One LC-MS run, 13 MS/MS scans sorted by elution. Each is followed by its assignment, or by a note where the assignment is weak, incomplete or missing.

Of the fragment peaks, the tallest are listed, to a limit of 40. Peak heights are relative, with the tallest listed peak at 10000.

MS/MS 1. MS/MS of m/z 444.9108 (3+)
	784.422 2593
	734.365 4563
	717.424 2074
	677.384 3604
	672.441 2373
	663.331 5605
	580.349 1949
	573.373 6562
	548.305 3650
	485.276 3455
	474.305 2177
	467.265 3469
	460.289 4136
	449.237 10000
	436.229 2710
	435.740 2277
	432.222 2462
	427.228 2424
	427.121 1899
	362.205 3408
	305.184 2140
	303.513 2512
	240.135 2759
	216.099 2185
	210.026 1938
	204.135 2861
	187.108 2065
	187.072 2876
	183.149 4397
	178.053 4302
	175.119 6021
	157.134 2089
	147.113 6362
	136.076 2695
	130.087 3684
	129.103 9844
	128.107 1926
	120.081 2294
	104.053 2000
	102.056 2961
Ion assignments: 147.113 (y1 +K), 204.135 (y2 +G), 305.184 (y3 +T), 362.205 (y4 +G), 449.237 (y5 +S), 548.305 (y6 +V), 663.331 (y7 +D), 734.365 (y8 +A), 485.276 (b5), 784.422 (b8 +IAD), 129.103 (y1-H2O), 130.087 (y1-NH3), 187.108 (y2-NH3), 240.135 (b2-H2O), 467.265 (b5-H2O), 580.349 (b6-H2O), 102.056 (a1), 187.072 (AD internal), 216.099 (GTG internal)
Sequence: EKGVAIADVSGTGK with an M+1 precursor (confidence 99%)

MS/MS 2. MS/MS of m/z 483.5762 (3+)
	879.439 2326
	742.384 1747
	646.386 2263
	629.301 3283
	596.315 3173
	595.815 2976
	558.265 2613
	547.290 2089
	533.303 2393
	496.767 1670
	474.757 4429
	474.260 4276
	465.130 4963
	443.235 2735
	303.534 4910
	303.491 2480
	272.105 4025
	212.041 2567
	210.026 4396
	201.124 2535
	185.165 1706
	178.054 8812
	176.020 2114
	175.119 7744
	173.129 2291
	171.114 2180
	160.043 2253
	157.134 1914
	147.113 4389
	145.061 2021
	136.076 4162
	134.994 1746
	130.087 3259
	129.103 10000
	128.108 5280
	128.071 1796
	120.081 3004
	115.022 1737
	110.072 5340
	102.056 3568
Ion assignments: 175.119 (y1 +R), 443.235 (y4 +NPG), 558.265 (y5 +D), 629.301 (y6 +A), 742.384 (y7 +I), 879.439 (y8 +H), 128.108 (a1), 110.072 (Imm-H), 136.076 (Imm-Y)
Sequence: (ac)-INHYHIADNPGR (confidence 60%); or other (confidence 40%)

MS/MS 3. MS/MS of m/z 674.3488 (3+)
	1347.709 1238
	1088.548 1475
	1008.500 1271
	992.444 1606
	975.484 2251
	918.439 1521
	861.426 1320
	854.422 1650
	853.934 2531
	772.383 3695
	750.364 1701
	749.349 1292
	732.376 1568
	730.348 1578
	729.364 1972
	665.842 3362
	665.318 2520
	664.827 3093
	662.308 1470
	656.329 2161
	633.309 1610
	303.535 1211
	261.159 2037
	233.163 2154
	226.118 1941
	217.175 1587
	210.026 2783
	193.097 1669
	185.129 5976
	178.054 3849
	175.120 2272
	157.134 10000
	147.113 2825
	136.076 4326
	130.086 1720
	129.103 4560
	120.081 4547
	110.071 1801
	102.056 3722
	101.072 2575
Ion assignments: 147.113 (y1 +K), 772.383 (y7), 1008.500 (y9 +HV), 853.934 (y15^2), 918.439 (y16^2 +E), 185.129 (b2 +AL), 129.103 (y1-H2O), 130.086 (y1-NH3), 854.422 (y8-NH3), 729.364 (y13-NH3^2), 664.827 (b12-NH3^2), 157.134 (a2), 101.072 (Imm-Q), 102.056 (Imm-E), 110.071 (Imm-H)
Sequence: ALETMQPQIHVPQDVADK with an M+1 precursor (confidence 85%); or other (confidence 15%)

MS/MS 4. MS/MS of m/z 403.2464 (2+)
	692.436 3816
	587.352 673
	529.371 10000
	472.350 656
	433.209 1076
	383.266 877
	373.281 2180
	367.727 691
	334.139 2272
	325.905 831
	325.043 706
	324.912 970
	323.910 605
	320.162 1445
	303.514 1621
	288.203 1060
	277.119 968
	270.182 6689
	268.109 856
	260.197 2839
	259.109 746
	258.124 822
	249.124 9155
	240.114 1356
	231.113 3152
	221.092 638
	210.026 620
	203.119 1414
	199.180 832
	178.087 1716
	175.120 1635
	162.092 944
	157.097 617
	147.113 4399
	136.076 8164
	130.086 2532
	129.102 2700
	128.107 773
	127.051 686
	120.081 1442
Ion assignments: 147.113 (y1 +K), 260.197 (y2 +I), 373.281 (y3 +L), 472.350 (y4 +V), 529.371 (y5 +G), 692.436 (y6 +Y), 277.119 (b2 +(ac)-AY), 334.139 (b3 +G), 433.209 (b4 +V), 129.102 (y1-H2O), 130.086 (y1-NH3), 259.109 (b2-H2O), 249.124 (a2), 157.097 (GV internal), 221.092 (YG internal), 270.182 (GVL internal), 320.162 (YGV internal), 383.266 (GVLI internal), 136.076 (Imm-Y)
Sequence: (ac)-AYGVLIK (confidence 85%); or other (confidence 15%)

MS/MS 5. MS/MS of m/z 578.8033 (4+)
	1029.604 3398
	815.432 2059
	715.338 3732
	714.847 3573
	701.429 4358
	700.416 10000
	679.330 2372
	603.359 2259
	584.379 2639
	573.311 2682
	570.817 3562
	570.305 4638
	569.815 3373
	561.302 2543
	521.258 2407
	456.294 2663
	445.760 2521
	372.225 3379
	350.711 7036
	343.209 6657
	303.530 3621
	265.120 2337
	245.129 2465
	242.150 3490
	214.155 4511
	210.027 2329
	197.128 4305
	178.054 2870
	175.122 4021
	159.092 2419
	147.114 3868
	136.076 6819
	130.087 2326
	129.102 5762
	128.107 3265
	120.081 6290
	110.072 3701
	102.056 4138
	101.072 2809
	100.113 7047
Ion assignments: 175.122 (y1 +R), 343.209 (y3 +PA), 456.294 (y4 +I), 603.359 (y5 +F), 700.416 (y6 +P), 350.711 (y6^2), 242.150 (b2 +QI), 101.072 (a1), 214.155 (a2), 102.056 (Imm-E), 120.081 (Imm-F), 159.092 (Imm-W)
Sequence: QIANWAN(deam)GREDKEVPFIPAR (confidence 55%); or QIAN(deam)WANGREDKEVPFIPAR (confidence 15%); or other (confidence 30%)
Localization is not certain.

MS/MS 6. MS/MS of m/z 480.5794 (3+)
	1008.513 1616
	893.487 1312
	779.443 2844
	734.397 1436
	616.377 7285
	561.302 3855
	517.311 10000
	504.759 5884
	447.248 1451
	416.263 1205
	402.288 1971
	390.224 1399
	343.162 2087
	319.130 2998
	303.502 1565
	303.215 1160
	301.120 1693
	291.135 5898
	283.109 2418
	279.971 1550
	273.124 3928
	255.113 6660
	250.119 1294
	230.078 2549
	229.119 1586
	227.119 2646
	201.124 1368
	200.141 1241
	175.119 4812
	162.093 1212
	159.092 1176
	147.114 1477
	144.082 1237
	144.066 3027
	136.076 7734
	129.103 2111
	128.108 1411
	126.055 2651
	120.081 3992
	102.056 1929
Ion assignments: 175.119 (y1 +R), 303.215 (y2 +K), 402.288 (y3 +V), 517.311 (y4 +D), 616.377 (y5 +V), 779.443 (y6 +Y), 390.224 (y6^2), 893.487 (y7 +N), 447.248 (y7^2), 1008.513 (y8 +D), 504.759 (y8^2), 561.302 (y9^2 +I), 319.130 (b2 +(ac)-EF), 301.120 (b2-H2O), 144.066 (a1), 291.135 (a2), 201.124 (ID-CO internal), 229.119 (ID internal), 230.078 (DN internal), 343.162 (IDN internal), 102.056 (Imm-E), 120.081 (Imm-F), 136.076 (Imm-Y)
Sequence: (ac)-EFIDNYVDVKR (confidence 75%); or other (confidence 25%)

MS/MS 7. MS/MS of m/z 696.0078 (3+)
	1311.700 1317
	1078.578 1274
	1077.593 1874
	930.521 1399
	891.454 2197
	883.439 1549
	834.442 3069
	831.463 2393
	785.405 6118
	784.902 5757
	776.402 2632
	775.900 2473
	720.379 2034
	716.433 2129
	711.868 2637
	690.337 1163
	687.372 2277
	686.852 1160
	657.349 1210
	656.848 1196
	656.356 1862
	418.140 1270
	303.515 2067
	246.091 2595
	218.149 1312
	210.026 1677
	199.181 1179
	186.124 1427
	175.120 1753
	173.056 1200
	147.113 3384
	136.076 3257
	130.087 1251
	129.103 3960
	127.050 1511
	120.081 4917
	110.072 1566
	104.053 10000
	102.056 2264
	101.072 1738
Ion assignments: 147.113 (y1 +K), 218.149 (y2 +A), 716.433 (y6), 831.463 (y7 +D), 930.521 (y8 +V), 1077.593 (y9 +F), 784.902 (y13^2), 834.442 (y14^2 +V), 891.454 (y15^2 +N), 173.056 (b2 +GD), 418.140 (b4 +MN), 129.103 (y1-H2O), 130.087 (y1-NH3), 775.900 (y13-H2O^2), 776.402 (y13-NH3^2), 246.091 (MN internal), 101.072 (Imm-Q), 102.056 (Imm-E), 104.053 (Imm-M), 120.081 (Imm-F), 785.405 (y13^2 iso1)
Sequence: GDMNVSQQ(deam)FFVDKLEQAK with an M+1 precursor (confidence 45%); or GDMNVSQ(deam)QFFVDKLEQAK with an M+1 precursor (confidence 45%)

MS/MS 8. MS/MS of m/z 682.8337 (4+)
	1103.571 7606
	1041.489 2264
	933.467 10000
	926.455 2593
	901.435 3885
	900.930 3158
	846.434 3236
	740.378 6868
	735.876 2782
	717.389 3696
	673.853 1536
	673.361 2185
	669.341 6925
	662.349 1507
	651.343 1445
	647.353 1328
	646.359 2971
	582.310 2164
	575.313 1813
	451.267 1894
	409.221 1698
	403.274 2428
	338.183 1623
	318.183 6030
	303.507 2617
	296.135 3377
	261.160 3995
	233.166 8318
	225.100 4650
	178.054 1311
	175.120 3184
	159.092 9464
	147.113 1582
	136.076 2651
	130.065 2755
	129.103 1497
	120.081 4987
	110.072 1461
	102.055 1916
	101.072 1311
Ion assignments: 175.120 (y1 +R), 338.183 (y2 +Y), 451.267 (y3 +L), 582.310 (y4 +M), 669.341 (y5 +S), 740.378 (y6 +A), 926.455 (y7 +W), 1041.489 (y8 +D), 225.100 (b2 +SH), 296.135 (b3 +A), 409.221 (b4 +I), 651.343 (b6 +LE), 735.876 (b15^2), 900.930 (b18^2 +SQD), 662.349 (b14-H2O^2), 101.072 (Imm-Q), 102.055 (Imm-E), 110.072 (Imm-H), 136.076 (Imm-Y), 159.092 (Imm-W), 901.435 (b18^2 iso1)
Sequence: SHAILELHPGAGGTESQDWASMLYR with an M+2 precursor (confidence 98%)

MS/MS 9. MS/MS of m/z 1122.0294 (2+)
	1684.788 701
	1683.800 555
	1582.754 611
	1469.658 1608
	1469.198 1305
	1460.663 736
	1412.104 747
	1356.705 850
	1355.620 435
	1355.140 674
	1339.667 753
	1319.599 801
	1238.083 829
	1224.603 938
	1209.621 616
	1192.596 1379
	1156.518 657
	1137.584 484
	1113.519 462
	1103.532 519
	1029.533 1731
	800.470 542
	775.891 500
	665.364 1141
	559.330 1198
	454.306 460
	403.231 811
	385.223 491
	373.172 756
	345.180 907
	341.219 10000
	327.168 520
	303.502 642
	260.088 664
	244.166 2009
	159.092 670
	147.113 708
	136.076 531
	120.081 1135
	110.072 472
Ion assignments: 147.113 (y1 +K), 403.231 (y3 +QQ), 800.470 (y7), 1029.533 (y10 +GGD), 1192.596 (y11 +Y), 1339.667 (y12 +F), 1582.754 (y14 +NE), 1683.800 (y15 +T), 373.172 (b4), 385.223 (y3-H2O), 345.180 (a4), 120.081 (Imm-F), 136.076 (Imm-Y), 159.092 (Imm-W)
Sequence: TDGVWTNEFYGGDLQGVQQK with an M+1 precursor (confidence 99%)

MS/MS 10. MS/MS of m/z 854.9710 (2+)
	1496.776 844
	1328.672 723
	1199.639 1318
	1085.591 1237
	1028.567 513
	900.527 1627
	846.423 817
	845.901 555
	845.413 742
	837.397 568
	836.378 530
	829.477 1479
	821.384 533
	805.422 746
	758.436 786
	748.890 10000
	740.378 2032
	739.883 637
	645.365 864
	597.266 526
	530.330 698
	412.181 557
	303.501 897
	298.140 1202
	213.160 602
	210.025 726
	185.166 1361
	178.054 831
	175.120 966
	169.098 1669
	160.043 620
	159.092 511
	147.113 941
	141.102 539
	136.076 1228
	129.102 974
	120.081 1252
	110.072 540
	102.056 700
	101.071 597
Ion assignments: 175.120 (y1 +R), 530.330 (y4 +ILE), 645.365 (y5 +D), 758.436 (y6 +I), 829.477 (y7 +A), 900.527 (y8 +A), 1028.567 (y9 +Q), 1085.591 (y10 +G), 1199.639 (y11 +N), 1328.672 (y12 +E), 1496.776 (y14 +PA), 748.890 (y14^2), 805.422 (y15^2 +L), 213.160 (b2 +VL), 739.883 (y14-H2O^2), 740.378 (y14-NH3^2), 185.166 (a2), 141.102 (PA-CO internal), 169.098 (PA internal), 298.140 (PAE internal), 412.181 (PAEN internal), 597.266 (PAENGQ internal), 101.071 (Imm-Q), 102.056 (Imm-E)
Sequence: VLPAENGQAAIDILER (confidence 99%)

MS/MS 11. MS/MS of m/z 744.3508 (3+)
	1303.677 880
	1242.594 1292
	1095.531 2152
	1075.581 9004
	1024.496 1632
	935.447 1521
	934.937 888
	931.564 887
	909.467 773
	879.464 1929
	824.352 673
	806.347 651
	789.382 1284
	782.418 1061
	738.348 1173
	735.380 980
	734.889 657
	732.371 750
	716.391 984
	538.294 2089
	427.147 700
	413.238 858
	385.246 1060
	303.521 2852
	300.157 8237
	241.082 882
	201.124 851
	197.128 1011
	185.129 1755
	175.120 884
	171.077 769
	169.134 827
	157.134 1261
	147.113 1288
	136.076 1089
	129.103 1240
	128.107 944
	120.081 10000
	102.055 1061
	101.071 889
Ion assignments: 147.113 (y1 +K), 909.467 (y7), 1024.496 (y8 +D), 1095.531 (y9 +A), 1242.594 (y10 +F), 789.382 (y13^2 +TSF), 934.937 (y16^2 +GSF), 129.103 (y1-H2O), 824.352 (b8-H2O), 101.071 (a1), 738.348 (precursor-H2O^3), 102.055 (Imm-E), 120.081 (Imm-F)
Sequence: QSFGSFTSFFADSW(diox)SELKK (confidence 35%); or other (confidence 65%)

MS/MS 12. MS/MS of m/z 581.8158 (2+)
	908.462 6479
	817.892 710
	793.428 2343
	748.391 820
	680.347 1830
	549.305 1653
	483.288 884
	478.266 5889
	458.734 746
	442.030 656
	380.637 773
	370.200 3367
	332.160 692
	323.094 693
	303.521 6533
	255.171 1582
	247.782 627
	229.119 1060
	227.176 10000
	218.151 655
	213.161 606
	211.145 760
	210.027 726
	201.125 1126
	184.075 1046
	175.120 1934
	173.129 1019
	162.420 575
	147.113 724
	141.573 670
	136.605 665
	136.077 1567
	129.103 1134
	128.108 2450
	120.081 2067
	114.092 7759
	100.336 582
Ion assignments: 147.113 (y1 +K), 218.151 (y2 +A), 478.266 (y4 +PY), 549.305 (y5 +A), 680.347 (y6 +M), 793.428 (y7 +L), 908.462 (y8 +D), 255.171 (b2 +(ac)-VI), 370.200 (b3 +D), 483.288 (b4 +L), 129.103 (y1-H2O), 201.125 (y2-NH3), 332.160 (y6-NH3^2), 114.092 (a1), 227.176 (a2), 229.119 (ID internal), 136.077 (Imm-Y)
Sequence: (ac)-VIDLMAPYAK (confidence 80%); or other (confidence 20%)

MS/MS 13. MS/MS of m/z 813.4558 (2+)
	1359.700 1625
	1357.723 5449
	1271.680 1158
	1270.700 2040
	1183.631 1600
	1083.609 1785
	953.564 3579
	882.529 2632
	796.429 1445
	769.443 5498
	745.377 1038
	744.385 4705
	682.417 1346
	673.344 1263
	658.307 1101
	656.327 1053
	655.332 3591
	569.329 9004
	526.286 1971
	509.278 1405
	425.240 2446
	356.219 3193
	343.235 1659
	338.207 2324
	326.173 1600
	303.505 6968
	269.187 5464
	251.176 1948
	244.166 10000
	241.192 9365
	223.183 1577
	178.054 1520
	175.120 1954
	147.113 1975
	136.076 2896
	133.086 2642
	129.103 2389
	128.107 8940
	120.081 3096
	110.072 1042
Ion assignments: 147.113 (y1 +K), 244.166 (y2 +P), 343.235 (y3 +V), 569.329 (y5 +PE), 682.417 (y6 +L), 769.443 (y7 +S), 882.529 (y8 +L), 953.564 (y9 +A), 1270.700 (y12 +STE), 1357.723 (y13 +S), 269.187 (b2 +(ac)-IL), 356.219 (b3 +S), 673.344 (b6 +STE), 744.385 (b7 +A), 129.103 (y1-H2O), 251.176 (b2-H2O), 338.207 (b3-H2O), 425.240 (b4-H2O), 526.286 (b5-H2O), 655.332 (b6-H2O), 128.107 (a1), 241.192 (a2), 326.173 (PEV internal)
Sequence: (ac)-ILSSTEALSLPEVPK (confidence 85%); or other (confidence 15%)

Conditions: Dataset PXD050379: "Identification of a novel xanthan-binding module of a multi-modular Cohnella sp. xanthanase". Species: Cohnella sp. Conditions of this sample: strain: 56 VKM B-36720; genome: JAZDQE000000000; material: culture supernatant (secretome); extract: in-gel tryptic digest. The proteins had been digested by trypsin. Fragmentation was carried out by HCD, with Q Exactive HF as the instrument.